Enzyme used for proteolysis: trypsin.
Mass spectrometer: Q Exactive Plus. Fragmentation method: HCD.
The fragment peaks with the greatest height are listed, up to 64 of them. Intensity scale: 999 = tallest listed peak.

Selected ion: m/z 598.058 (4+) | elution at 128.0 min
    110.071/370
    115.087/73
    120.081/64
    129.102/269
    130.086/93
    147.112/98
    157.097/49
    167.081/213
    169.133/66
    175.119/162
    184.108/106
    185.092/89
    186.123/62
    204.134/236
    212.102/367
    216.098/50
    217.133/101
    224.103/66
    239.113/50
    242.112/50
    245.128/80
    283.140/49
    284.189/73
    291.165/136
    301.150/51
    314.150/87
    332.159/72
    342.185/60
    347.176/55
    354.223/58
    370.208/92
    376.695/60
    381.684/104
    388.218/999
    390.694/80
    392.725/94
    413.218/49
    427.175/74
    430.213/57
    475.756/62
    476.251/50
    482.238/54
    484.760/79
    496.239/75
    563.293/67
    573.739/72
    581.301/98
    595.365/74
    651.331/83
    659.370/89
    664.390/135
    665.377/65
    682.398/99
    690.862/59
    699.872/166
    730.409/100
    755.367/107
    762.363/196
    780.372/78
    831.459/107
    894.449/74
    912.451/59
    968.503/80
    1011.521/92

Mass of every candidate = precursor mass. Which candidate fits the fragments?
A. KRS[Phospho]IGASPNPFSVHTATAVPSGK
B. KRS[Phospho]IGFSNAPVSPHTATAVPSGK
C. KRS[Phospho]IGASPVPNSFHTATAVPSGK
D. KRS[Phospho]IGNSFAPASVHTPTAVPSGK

A, which is KRS[Phospho]IGASPNPFSVHTATAVPSGK. For the b and y ions, the match counts are 14 for A, 9 for B, 12 for C and 5 for D.

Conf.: 0.95
Matched peaks: y1 147.112; y2 204.134; y3 291.165; y4 388.218; y7 659.370; y8 730.409; y9 831.459; y10 968.503; y10^2 484.760; y14^2 699.872; b6^2 347.176; b7 780.372; b7^2 390.694; b9^2 496.239; y1-H2O 129.102; y1-NH3 130.086; y2-H2O 186.123; y4-H2O 370.208; y10-H2O^2 475.756; y10-NH3^2 476.251; y14-H2O^2 690.862; b3-H3PO4 354.223; b6-H3PO4 595.365; b7-H3PO4 682.398; b7-H2O 762.363; b7-H2O^2 381.684; b8-H2O^2 430.213; int SP-CO 157.097; int SP-H2O 167.081; int PN-CO 184.108; int SP 185.092; int PN 212.102; int GAS 216.098; int PF-CO 217.133; int PSG-H2O 224.103; int HT 239.113; int PSG 242.112; int PF 245.128; int PFS-H2O 314.150; int PFS 332.159; imm(H) 110.071; imm(F) 120.081